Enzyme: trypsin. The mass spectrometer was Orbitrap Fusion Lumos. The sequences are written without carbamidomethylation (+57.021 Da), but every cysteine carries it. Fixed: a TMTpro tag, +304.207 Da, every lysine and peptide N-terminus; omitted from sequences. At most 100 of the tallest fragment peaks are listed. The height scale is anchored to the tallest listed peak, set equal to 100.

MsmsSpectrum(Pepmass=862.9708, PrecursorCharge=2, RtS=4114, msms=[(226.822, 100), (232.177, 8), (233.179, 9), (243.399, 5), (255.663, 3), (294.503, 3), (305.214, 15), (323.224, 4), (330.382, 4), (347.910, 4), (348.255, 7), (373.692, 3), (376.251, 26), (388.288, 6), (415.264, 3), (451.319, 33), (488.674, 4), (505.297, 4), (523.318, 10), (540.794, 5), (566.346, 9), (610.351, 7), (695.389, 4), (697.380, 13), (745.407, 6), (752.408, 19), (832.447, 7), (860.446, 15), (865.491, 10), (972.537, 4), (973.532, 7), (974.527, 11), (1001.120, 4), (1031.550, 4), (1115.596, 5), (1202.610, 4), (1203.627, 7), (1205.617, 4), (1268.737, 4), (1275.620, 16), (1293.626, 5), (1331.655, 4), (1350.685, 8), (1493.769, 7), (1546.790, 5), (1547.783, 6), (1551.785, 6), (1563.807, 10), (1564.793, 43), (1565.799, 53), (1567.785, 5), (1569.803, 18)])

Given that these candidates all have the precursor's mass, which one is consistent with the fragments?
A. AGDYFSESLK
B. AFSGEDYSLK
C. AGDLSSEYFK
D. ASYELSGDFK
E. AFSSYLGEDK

E; AFSSYLGEDK.

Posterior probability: 0.99
Matched peaks:
tag ion 305.21
a1 348.26
b1 376.25
y1 451.32
b2 523.32
y2 566.35
b3 610.35
y3 695.39
b4 697.38
y4 752.41
a5 832.45
b5 860.45
y5 865.49
b6 973.53
y7 1115.60
y8 1202.61